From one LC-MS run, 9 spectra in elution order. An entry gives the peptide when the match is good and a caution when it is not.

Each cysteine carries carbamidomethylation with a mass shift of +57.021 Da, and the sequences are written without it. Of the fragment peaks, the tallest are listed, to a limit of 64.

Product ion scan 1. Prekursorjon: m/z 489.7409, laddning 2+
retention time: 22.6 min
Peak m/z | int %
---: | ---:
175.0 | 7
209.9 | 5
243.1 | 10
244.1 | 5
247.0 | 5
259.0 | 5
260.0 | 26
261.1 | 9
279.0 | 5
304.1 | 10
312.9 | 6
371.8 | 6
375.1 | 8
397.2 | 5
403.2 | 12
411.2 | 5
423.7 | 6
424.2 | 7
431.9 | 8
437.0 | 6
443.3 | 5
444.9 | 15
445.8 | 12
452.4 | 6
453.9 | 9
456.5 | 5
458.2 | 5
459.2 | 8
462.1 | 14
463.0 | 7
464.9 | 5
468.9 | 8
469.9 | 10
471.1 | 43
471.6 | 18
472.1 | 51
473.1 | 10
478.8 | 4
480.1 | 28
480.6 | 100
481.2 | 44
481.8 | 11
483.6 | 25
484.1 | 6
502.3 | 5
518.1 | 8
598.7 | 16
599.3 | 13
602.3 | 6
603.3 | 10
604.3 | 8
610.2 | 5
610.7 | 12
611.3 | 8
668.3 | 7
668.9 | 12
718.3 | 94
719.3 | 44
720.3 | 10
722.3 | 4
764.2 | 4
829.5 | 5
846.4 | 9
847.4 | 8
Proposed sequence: MQDTVVER via the M+1 peak
Conf.: 99%
Modifications: none; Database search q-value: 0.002
Identified fragments: y1 = 175.0 | b2-NH3 = 243.1 | b2 = 260.0 | y2 = 304.1 | b3 = 375.1 | y3 = 403.2 | y7²⁺ = 423.7 | b4-H2O = 458.2 | precursor-H2O²⁺ = 480.6 | precursor-NH3²⁺ = 481.2 | y4 = 502.3 | y5 = 603.3 | y6 = 718.3 | y6 M+1 = 719.3 | y7 = 846.4

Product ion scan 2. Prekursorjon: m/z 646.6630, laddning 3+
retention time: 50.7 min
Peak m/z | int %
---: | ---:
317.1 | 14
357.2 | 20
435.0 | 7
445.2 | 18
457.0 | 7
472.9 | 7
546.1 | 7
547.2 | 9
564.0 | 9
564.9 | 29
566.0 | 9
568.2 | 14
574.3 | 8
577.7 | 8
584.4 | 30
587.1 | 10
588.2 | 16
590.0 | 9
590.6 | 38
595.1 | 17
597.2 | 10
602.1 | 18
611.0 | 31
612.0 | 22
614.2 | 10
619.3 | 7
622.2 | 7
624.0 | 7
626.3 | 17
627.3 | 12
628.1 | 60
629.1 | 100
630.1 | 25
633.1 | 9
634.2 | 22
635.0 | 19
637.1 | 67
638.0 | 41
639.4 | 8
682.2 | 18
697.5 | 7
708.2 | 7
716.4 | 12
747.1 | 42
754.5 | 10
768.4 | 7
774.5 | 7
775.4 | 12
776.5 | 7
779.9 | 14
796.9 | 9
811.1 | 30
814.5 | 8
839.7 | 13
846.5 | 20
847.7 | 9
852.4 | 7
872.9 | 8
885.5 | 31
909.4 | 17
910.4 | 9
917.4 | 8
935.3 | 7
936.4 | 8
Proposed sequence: EGHLVVIDEGTAAAEGAAAR via the M+1 peak
Conf.: 80%
Identified fragments: y3 = 317.1 | y5 = 445.2 | y6 = 574.3 | y18³⁺ = 584.4 | y13²⁺ = 595.1 | b12²⁺ = 611.0 | b14²⁺ = 682.2 | y8 = 716.4 | b15²⁺ = 747.1 | b16²⁺ = 775.4 | b17²⁺ = 811.1 | b18²⁺ = 846.5 | b19-H2O²⁺ = 872.9

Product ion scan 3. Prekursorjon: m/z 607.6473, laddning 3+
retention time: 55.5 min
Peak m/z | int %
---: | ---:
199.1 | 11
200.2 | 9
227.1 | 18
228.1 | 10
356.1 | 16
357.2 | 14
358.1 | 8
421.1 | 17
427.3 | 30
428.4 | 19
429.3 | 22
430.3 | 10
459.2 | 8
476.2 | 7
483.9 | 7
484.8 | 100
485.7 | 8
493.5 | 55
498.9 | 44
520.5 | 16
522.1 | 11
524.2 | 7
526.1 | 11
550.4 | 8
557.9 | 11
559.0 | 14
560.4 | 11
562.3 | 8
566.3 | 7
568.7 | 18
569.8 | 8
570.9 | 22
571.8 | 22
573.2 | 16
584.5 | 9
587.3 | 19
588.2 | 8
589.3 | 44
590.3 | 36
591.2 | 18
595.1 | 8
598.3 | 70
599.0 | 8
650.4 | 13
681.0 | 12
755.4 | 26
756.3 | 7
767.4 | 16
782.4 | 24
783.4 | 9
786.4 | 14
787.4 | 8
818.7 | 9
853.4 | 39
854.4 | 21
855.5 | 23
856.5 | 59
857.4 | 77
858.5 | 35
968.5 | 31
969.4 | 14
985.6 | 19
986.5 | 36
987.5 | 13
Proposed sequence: AIGAAQAAGAAPDAYYALR
Conf.: 90%
Modifications: none; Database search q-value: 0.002
Identified fragments: b9²⁺ or a5 = 356.1 | b11²⁺ = 427.3 | y8²⁺ = 484.8 | y9²⁺ = 520.5 | y4 = 522.1 | b13-H2O²⁺ = 524.2 | b7-NH3 = 566.3 | b14²⁺ = 568.7 | y11²⁺ = 584.5 | b15²⁺ = 650.4 | y15²⁺ = 755.4 | b17²⁺ = 767.4 | b10 = 782.4 | b10 M+1 = 783.4 | b11 = 853.4 | b11 M+1 = 854.4 | y8 = 968.5 | y8 M+1 = 969.4

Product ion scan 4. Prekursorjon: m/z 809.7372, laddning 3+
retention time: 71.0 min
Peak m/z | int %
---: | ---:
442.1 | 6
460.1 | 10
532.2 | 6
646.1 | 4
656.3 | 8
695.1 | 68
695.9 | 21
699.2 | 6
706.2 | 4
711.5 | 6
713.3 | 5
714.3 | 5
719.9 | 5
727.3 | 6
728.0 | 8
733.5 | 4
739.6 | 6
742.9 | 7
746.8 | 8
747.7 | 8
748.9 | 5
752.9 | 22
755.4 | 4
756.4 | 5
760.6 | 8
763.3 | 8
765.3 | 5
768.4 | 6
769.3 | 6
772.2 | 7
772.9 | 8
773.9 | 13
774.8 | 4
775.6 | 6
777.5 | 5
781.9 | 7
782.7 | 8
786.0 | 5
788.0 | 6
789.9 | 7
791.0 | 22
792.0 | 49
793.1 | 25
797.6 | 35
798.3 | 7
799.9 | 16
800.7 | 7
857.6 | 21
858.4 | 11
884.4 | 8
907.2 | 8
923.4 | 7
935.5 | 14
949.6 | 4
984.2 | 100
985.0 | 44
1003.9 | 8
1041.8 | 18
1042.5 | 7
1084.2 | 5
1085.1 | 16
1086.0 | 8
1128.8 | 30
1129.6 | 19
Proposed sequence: GLSSDPGVAVFGGGPLHFMAQPER via the M+1 peak
Conf.: 90%
Modifications: none; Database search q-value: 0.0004
Identified fragments: b5 = 460.1 | y20³⁺ = 695.1 | y22³⁺ = 752.9 | y16²⁺ = 857.6 | y17²⁺ = 907.2 | y18²⁺ = 935.5 | b20²⁺ = 949.6 | y19²⁺ = 984.2 | y20²⁺ = 1041.8 | y21²⁺ = 1085.1 | y22²⁺ or y9 = 1128.8

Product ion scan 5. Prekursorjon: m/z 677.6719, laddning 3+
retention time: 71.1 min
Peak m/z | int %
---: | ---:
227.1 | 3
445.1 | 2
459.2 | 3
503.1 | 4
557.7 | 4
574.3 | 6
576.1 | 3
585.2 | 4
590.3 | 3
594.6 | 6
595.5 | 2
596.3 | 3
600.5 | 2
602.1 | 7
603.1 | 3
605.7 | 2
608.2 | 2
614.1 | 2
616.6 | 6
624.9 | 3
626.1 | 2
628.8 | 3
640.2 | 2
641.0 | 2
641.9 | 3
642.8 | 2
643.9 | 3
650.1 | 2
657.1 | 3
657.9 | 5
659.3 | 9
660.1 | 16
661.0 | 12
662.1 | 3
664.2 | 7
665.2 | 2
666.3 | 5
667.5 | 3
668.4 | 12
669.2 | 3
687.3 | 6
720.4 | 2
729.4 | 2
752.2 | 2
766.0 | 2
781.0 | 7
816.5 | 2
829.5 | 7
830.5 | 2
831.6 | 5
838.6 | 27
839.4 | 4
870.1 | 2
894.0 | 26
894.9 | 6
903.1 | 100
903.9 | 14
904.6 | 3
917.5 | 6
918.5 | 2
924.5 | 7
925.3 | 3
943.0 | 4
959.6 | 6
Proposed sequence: LLEN(deam)GDRWETEIAENLK
Conf.: 98%
Modifications: deamidation on N4; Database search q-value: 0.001
Identified fragments: b2 = 227.1 | y5 = 574.3 | y6 = 687.3 | y7 = 816.5 | y14²⁺ = 838.6 | y15-H2O²⁺ = 894.0 | y15²⁺ = 903.1 | y8 = 917.5 | y8 M+1 = 918.5

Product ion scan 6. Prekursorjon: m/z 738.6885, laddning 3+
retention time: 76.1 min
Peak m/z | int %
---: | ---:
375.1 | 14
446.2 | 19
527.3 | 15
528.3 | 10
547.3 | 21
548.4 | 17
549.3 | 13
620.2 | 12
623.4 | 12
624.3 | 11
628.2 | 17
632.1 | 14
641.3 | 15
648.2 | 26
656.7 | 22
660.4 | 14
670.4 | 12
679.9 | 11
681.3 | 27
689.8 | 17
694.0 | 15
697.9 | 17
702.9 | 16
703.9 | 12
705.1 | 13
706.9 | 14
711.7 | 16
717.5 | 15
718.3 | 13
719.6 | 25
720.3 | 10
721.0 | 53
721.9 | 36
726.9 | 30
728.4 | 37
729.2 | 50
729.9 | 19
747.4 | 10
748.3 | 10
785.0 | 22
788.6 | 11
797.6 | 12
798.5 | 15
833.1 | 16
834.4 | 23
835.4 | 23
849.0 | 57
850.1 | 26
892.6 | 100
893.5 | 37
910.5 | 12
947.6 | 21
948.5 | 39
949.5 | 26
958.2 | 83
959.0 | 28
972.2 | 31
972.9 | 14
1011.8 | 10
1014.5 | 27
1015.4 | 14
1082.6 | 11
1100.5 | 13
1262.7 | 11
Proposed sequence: ANLMSGALPHEMLDLADQMR via the M+1 peak
Conf.: 90%
Modifications: none; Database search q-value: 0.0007
Identified fragments: y5 = 620.2 | b7-NH3 = 628.2 | y11²⁺ = 679.9 | y12²⁺ = 728.4 | y13²⁺ = 785.0 | b15-H2O²⁺ = 788.6 | b15²⁺ = 797.6 | b16²⁺ = 833.1 | y15²⁺ = 849.0 | y16²⁺ = 892.6 | y17²⁺ = 958.2 | y18²⁺ = 1014.5

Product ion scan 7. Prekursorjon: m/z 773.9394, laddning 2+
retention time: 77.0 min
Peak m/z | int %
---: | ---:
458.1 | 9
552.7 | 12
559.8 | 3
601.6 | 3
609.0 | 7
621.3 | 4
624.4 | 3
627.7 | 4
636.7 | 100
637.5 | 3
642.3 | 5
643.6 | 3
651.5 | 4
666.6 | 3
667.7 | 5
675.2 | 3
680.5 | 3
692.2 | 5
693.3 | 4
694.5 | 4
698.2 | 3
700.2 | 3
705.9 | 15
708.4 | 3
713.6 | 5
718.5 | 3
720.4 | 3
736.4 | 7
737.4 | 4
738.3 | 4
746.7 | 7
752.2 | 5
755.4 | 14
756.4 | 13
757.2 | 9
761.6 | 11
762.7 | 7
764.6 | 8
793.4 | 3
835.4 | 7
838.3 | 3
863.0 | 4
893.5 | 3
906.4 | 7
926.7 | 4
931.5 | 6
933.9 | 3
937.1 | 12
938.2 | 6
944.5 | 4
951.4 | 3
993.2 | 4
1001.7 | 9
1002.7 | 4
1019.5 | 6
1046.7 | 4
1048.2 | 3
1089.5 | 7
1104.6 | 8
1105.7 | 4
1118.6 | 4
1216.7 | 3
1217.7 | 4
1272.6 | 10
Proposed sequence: TILSILAVDYPVDK
Conf.: 90%
Modifications: none; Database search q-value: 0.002
Identified fragments: y4 = 458.1 | y5 = 621.3 | b7-H2O = 694.5 | y6 = 736.4 | b8-H2O = 793.4 | y7 = 835.4 | y8 = 906.4 | y9 = 1019.5 | b10 = 1089.5

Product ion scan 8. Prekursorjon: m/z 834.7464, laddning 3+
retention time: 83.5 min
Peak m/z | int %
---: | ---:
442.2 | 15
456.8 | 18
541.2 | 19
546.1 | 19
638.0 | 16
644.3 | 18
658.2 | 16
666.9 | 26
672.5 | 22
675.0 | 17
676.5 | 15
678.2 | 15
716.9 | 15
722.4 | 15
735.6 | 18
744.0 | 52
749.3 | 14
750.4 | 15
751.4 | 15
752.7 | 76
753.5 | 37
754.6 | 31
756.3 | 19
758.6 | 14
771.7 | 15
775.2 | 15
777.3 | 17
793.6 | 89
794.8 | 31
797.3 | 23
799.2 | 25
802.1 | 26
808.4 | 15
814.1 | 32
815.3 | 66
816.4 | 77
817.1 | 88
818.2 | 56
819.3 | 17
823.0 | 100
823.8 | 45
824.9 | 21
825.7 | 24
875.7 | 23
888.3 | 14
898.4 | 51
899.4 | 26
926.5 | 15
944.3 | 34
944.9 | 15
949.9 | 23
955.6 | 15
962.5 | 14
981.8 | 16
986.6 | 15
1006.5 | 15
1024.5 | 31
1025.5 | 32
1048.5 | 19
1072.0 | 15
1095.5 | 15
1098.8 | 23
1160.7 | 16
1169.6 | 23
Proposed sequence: LGVGDNITNGDLYATVFENTLM(ox)K via the M+1 peak
Conf.: 60%
Identified fragments: b5 = 442.2 | y11²⁺ or b13²⁺ = 666.9 | b15-H2O²⁺ = 744.0 | y6 = 751.4 | b15²⁺ = 752.7 | b16-H2O²⁺ = 793.6 | y7 = 898.4 | y7 M+1 = 899.4 | y10 or b12 = 1169.6

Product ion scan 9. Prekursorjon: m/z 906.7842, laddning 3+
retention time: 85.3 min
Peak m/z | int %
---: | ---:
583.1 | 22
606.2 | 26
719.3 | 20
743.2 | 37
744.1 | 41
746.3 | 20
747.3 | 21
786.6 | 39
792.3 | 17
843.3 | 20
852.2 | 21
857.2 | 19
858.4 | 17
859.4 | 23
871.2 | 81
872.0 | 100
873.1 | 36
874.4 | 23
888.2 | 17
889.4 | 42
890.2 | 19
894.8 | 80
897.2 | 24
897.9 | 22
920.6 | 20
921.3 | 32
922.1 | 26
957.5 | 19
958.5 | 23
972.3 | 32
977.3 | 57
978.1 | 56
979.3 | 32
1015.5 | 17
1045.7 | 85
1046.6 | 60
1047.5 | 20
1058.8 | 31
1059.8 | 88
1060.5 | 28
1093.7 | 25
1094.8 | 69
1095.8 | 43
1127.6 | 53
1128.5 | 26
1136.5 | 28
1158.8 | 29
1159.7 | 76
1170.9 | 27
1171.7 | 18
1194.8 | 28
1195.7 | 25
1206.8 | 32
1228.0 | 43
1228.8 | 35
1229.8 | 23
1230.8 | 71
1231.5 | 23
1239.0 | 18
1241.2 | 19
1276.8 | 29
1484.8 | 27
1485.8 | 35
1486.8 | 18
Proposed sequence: FDNSYFTELLSGDKEGLLQLPSDK via the M+2 peak
Conf.: 75%
Identified fragments: y14²⁺ = 744.1 | b15²⁺ = 874.4 | y17²⁺ = 921.3 | y18²⁺ = 972.3 | b18²⁺ = 1015.5 | y19²⁺ = 1045.7 | b20²⁺ = 1136.5 | y21²⁺ = 1170.9 | b10 = 1230.8

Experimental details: Digestion was done with trypsin. Acquired with CID fragmentation. Fragments were measured at unit resolution, so match them within 0.5 m/z.